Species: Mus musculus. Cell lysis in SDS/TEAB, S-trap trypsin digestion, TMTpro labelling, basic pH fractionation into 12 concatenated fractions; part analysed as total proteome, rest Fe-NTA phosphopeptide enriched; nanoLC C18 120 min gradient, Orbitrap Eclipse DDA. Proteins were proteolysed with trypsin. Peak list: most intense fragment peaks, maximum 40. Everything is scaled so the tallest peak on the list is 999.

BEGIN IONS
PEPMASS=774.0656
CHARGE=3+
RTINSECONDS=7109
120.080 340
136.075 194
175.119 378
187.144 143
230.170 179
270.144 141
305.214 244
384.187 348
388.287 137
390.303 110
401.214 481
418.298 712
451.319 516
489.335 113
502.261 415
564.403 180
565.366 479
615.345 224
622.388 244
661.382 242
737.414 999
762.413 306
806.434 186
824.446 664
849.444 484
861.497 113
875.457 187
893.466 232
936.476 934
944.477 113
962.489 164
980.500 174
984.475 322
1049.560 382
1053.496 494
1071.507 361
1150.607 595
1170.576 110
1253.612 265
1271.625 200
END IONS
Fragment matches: y1+ = 175.12, y3+ = 401.21, y4+ = 502.26, y5+ = 615.35, y6+ = 762.41, y7+ = 849.44, y8+ = 936.48, y9+ = 1049.56, y10+ = 1150.61, b1+ = 418.30, b2+ = 565.37, b3+ = 622.39, b4+ = 737.41, b5+ = 824.45, b6+ = 984.48, b7+ = 1071.51, b8+ = 1170.58, b9+ = 1271.63, y3-NH3+ = 384.19, b5-H2O+ = 806.43, b7-H2O+ = 1053.50, b9-H2O+ = 1253.61, a1+ = 390.30, immonium F = 120.08, cleaved tag = 305.21
Suggested sequence: [TMTpro]-LFGDSC[Carbamidomethyl]SVTLSSFLTPER (confidence 99%)
PTMs: a TMTpro tag on the N-terminus and carbamidomethylation on C6 | Elemental formula: C96[13C]7H163N23[15N]2O33S | Monoisotopic mass: 2319.1741 Da | Precursor mass error: +0.4 ppm | Intensity explained: 78% | Bonds covered: 16 of 17 | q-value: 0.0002 | Taxon: Mus musculus | Measured neutral mass: 2319.175 Da | Residues the ladder does not order: P16-E17